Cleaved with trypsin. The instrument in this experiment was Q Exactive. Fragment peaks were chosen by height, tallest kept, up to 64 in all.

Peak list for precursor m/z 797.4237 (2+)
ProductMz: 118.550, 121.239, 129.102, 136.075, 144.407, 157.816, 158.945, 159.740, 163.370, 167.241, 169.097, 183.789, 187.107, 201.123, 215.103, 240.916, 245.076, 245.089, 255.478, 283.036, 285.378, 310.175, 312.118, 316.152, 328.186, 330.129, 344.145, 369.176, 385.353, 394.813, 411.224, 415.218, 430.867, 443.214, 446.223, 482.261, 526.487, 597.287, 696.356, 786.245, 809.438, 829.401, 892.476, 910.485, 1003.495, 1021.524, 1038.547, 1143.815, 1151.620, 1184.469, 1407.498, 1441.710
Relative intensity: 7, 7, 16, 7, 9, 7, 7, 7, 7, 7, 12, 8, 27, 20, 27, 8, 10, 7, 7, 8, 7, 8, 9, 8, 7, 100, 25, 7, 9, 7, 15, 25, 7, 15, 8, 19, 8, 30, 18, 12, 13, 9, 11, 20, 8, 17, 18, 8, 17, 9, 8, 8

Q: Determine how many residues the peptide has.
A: The peptide has 14 residues.

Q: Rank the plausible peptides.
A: VDDILQTLVDATYK
Estimated confidence: near certain, 99%

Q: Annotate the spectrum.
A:
* 129.102 = y1-18
* 136.075 = Imm-Y
* 187.107 = a2
* 215.103 = b2
* 310.175 = y2
* 312.118 = b3-18
* 328.186 = LVD internal
* 330.129 = b3
* 344.145 = DDI internal
* 411.224 = y3
* 415.218 = a4
* 443.214 = b4
* 482.261 = y4
* 597.287 = y5
* 696.356 = y6
* 809.438 = y7
* 892.476 = y8-18
* 910.485 = y8
* 1021.524 = y9-17
* 1038.547 = y9
* 1151.620 = y10